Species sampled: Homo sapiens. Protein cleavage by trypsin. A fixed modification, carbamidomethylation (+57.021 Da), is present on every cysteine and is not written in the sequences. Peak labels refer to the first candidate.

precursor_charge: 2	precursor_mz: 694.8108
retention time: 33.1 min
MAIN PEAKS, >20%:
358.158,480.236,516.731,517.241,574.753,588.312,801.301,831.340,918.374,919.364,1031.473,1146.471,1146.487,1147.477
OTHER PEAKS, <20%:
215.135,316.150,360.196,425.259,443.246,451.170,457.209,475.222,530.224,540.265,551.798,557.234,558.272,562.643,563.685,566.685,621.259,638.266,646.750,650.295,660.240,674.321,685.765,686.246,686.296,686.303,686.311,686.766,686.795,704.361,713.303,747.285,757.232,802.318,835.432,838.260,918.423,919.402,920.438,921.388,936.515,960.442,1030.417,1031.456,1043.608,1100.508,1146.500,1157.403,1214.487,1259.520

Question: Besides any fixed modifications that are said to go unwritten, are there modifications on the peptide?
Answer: Yes, phosphorylation on Y6.

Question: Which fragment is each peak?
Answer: y3 = 360.196; y4 = 475.222; y5 = 588.312; y6 = 831.340; y7 = 918.374; y8 = 1031.456; y9 = 1146.487; y10++ = 638.266; b3 = 358.158; b5 = 558.272; b6 = 801.301; b10 = 1214.487; y4-H2O = 457.209; y7-NH3++ = 451.170; b5-H2O = 540.265; a2 = 215.135; p-NH3++ = 686.296; int DLS = 316.150; int LSY[+79.9663]L = 557.234

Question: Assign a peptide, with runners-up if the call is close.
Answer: LEDLSY[+79.9663]LDGQR - 0.99

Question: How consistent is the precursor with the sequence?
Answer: With a calculated m/z of 694.8083, the error comes to +3.6 ppm.

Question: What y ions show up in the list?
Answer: y3, y4, y5, y6, y7, y8, y9 and y10.

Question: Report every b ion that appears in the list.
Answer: b3, b5, b6 and b10.

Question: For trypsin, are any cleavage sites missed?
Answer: No missed sites.